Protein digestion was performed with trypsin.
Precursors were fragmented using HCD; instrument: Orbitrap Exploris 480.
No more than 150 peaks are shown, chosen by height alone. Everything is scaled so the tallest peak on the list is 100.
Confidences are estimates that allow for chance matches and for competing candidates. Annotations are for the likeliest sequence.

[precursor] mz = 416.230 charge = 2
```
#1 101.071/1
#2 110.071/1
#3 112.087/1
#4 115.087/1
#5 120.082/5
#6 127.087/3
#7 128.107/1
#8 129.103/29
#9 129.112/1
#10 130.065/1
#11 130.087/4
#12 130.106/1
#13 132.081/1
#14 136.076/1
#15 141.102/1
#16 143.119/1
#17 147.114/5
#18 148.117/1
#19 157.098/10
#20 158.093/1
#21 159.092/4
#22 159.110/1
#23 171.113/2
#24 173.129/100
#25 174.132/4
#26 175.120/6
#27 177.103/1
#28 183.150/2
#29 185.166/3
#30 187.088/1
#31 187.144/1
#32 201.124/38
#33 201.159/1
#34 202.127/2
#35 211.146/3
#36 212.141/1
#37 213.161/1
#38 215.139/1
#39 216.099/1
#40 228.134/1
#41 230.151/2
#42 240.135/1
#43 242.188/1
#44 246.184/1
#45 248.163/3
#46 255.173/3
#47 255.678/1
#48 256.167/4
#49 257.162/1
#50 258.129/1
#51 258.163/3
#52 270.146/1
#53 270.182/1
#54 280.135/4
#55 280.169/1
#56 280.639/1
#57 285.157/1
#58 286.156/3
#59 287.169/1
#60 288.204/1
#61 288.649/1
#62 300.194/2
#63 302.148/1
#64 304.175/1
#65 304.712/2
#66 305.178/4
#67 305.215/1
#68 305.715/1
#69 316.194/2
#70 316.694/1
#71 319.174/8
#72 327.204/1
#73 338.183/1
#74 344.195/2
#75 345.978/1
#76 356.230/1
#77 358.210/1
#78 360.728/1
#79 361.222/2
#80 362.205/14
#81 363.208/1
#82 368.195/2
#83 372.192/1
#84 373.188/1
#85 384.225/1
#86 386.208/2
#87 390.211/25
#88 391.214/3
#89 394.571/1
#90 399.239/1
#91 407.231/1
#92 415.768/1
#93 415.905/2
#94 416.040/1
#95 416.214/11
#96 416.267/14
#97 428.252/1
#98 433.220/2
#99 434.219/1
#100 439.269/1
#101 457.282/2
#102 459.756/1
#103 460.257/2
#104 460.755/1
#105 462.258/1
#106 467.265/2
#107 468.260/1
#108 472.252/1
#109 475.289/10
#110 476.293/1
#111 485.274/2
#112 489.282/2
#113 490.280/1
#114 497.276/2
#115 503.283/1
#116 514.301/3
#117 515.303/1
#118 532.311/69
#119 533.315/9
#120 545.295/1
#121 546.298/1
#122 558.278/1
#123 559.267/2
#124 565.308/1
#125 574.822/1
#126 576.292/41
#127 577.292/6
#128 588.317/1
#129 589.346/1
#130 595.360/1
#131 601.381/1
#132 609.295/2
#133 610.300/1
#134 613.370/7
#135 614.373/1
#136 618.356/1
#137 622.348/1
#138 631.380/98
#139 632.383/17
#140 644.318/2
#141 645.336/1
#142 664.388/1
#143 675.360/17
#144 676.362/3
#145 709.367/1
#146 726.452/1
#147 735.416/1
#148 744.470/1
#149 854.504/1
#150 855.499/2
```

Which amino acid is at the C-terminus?
The residue is arginine (R).

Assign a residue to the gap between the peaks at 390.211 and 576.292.
The step is 186.081; tryptophan (W) has residue mass 186.079 and matches it.

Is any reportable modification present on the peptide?
Negative.

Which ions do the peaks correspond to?
y1 +R (175.120), y3 +GS (319.174), y4 +A (390.211), y5 +W (576.292), y5^2+ (288.649), y6 +V (675.360), y6^2+ (338.183), b2 +GV (157.098), b3 +V (256.167), y1-NH3 (158.093), y3-NH3 (302.148), y4-NH3 (373.188), y5-H2O (558.278), y5-NH3 (559.267), y5-NH3^2+ (280.135), a2 (129.103), internal AGS (216.099), immonium R-NH3 (112.087), immonium R (129.112), immonium W (159.092), y5-NH3^2+ M+1 (280.639), y4 M+1 (391.214), y5 M+1 (577.292), y6 M+1 (676.362)

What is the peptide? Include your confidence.
1. GVVWAGSR - 0.99
Probable co-eluting peptide: SLVGLGGTK, 2+, precursor 416.25. Ions: y1 (147.114), b2 (201.124), y2 (248.163), b3 (300.194), y4 (362.205), y5 (475.289), y6 (532.311), y7 (631.380), y8 (744.470)